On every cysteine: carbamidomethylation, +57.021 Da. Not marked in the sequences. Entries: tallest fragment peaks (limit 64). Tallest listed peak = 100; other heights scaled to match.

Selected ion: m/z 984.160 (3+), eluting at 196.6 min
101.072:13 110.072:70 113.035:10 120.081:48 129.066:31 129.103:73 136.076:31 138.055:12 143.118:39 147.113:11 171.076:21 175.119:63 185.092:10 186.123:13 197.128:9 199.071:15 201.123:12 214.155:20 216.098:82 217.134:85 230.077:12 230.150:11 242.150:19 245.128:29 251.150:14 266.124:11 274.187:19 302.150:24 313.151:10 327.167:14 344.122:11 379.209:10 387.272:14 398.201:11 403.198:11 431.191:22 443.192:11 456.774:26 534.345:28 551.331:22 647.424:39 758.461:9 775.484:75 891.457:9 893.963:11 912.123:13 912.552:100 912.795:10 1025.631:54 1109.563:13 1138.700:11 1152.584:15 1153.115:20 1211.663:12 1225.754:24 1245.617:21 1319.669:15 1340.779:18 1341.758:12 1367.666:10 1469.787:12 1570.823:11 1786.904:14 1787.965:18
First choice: TNPFGESGGSTKSETEDSILHQLFIVR isolated at M+1
Estimated confidence: 90%
Modified residues: none; Calculated mass: 2948.4516 Da; Species: Homo sapiens; Observed mass: 2949.458 Da (M+1 peak)
Assigned peaks: 175.119 -> y1, 274.187 -> y2, 387.272 -> y3, 534.345 -> y4, 647.424 -> y5, 775.484 -> y6, 912.552 -> y7, 456.774 -> y7²⁺, 1025.631 -> y8, 1138.700 -> y9, 1225.754 -> y10, 1340.779 -> y11, 1469.787 -> y12, 1786.904 -> y15, 893.963 -> y15²⁺, 1152.584 -> y21²⁺, 1245.617 -> y23²⁺, 1367.666 -> y25²⁺, 912.123 -> y25³⁺, 216.098 -> b2, 313.151 -> b3, 758.461 -> y6-NH3, 199.071 -> b2-NH3, 443.192 -> b4-NH3, 201.123 -> int SI, 214.155 -> int QL-CO, 217.134 -> int PF-CO, 230.150 -> int TK, 242.150 -> int QL, 245.128 -> int PF, 251.150 -> int LH, 266.124 -> int HQ, 302.150 -> int PFG, 379.209 -> int LHQ, 431.191 -> int PFGE, 101.072 -> imm Q, 110.072 -> imm H, 120.081 -> imm F

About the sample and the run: The analysed material came from Homo sapiens. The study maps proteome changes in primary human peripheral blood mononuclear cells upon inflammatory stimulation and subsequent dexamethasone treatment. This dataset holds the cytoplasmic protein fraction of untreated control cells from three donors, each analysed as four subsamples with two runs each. Experimental condition: material: peripheral blood mononuclear cells; treatment: untreated control; extract: cytoplasmic proteins; method: LC-MS/MS, Q Exactive. Digested with trypsin. Note that fragmentation was by HCD.